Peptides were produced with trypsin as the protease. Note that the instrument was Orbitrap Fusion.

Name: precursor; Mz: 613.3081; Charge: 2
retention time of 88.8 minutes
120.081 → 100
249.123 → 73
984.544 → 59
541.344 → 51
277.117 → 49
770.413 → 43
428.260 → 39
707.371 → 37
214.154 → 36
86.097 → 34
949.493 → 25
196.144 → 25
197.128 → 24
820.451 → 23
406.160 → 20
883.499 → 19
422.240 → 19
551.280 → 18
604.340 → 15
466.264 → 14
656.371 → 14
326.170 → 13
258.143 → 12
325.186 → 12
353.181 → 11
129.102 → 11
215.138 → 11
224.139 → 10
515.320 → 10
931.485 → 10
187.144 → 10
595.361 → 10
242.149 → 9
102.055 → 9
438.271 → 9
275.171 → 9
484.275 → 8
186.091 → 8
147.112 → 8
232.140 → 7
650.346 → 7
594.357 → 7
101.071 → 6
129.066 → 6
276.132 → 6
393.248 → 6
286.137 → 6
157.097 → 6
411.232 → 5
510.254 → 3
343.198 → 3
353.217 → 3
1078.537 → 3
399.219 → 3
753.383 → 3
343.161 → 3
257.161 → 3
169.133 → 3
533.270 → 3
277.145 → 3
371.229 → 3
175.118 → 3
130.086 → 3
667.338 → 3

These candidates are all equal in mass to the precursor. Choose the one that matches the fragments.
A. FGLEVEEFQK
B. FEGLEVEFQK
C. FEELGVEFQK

FEELGVEFQK, candidate C. b and y ion matches: 5 for A, 8 for B and 11 for C.

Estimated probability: 0.99
Interpreted peaks: y1 (147.112) | y2 (275.171) | y3 (422.240) | y4 (551.280) | y5 (650.346) | y6 (707.371) | y7 (820.451) | y8 (949.493) | y9 (1078.537) | b2 (277.117) | b3 (406.160) | y1-H2O (129.102) | y1-NH3 (130.086) | y2-H2O (257.161) | y2-NH3 (258.143) | y4-H2O (533.270) | y8-H2O (931.485) | a2 (249.123) | internal-GV (157.097) | internal-FQ (276.132) | internal-GVE (286.137) | internal-ELGV (399.219) | L/I immonium (86.097) | Q immonium (101.071) | E immonium (102.055) | F immonium (120.081)